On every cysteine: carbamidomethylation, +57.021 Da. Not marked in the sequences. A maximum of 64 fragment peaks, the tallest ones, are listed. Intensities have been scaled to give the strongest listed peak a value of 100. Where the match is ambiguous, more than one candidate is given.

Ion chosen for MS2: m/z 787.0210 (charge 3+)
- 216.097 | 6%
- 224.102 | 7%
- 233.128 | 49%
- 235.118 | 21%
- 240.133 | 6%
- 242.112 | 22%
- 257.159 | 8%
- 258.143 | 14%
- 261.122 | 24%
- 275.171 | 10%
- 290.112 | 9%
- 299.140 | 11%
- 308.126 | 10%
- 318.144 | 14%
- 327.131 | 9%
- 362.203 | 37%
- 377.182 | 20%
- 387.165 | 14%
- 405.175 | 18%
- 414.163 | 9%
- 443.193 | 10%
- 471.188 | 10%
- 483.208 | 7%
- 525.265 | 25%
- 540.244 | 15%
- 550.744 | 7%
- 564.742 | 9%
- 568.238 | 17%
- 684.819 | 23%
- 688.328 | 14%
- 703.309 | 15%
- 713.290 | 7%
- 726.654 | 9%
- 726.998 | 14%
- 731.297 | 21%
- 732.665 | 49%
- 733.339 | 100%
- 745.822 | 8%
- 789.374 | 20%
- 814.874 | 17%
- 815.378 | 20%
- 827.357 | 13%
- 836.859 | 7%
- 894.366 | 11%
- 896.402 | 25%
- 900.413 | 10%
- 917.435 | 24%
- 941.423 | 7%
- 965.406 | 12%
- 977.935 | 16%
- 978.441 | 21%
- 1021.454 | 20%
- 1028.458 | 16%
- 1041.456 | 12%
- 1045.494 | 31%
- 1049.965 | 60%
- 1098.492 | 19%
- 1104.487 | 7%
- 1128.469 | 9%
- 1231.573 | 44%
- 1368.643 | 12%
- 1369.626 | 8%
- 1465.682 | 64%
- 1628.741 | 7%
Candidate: YPGSYYYPHWQQTYYSQK 0.99
PTMs: none
Elemental formula: C114H143N25O31
Monoisotopic mass: 2358.0382 Da
Organism: Nasonia vitripennis
Neutral mass: 2358.041 Da
Annotated peaks:
216.097 int(SQ)
224.102 int(PGS-H2O)
233.128 a2
235.118 int(PH)
242.112 int(PGS)
257.159 y2-H2O
258.143 y2-NH3
261.122 b2
275.171 y2
299.140 int(YY-CO)
318.144 b3
327.131 int(YY)
362.203 y3
377.182 a4
387.165 b4-H2O
405.175 b4
414.163 int(SYY)
471.188 int(GSYY)
525.265 y4
540.244 a5
564.742 b9²⁺
568.238 b5
684.819 y10²⁺
688.328 y5
703.309 a6
713.290 b6-H2O
731.297 b6
732.665 y17³⁺
733.339 y11²⁺
789.374 y6
814.874 y12²⁺
815.378 y12²⁺ isotope
827.357 b13-H2O²⁺
894.366 b7
896.402 y13²⁺
900.413 y7-NH3
917.435 y7
977.935 y14²⁺
978.441 y14²⁺ isotope
1021.454 y15²⁺
1028.458 y8-NH3
1041.456 y16-NH3²⁺
1045.494 y8
1049.965 y16²⁺
1098.492 y17²⁺
1128.469 b9
1231.573 y9
1368.643 y10
1465.682 y11
1628.741 y12

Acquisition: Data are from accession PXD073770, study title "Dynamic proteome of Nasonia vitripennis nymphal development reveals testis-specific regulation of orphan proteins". Organism: Nasonia vitripennis. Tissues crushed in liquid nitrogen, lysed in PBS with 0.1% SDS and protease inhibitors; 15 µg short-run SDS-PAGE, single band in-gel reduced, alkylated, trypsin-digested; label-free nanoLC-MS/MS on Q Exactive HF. Proteins were digested with trypsin. Instrument | Q Exactive HF.